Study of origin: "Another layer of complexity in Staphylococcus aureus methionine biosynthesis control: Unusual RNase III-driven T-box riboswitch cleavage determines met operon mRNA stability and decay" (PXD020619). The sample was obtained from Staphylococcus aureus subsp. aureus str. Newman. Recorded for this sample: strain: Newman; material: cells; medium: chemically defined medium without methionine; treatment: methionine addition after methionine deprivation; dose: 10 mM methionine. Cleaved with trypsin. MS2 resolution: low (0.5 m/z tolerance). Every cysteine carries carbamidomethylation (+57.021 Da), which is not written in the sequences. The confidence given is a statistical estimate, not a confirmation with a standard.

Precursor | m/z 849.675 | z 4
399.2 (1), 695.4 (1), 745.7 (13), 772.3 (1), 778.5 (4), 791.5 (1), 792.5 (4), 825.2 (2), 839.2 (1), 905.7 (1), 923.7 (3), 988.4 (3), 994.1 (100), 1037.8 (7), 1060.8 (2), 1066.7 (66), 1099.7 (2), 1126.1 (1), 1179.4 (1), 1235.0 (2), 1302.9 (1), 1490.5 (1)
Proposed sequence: VVSMPNWNAFEQQSEEYK[Label:13C(6)15N(2)]ESVIPSSVTK[Label:13C(6)15N(2)]R[Label:13C(6)15N(4)], 90%
Molecular formula: C130[13C]18H229N31[15N]8O49S
Theoretical neutral mass: 3394.6714 Da
Bond coverage: 7 of 28
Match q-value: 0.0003
Taxon: Staphylococcus aureus
Observed mass: 3394.671 Da
Residues the ladder does not order: P5-N6, W7-I22, S24-R29
Peak annotations:
y6: 695.4
y7: 792.5
y23^3+: 923.7
y25^3+: 994.1
y26^3+: 1037.8
y27^3+: 1066.7
y28^3+: 1099.7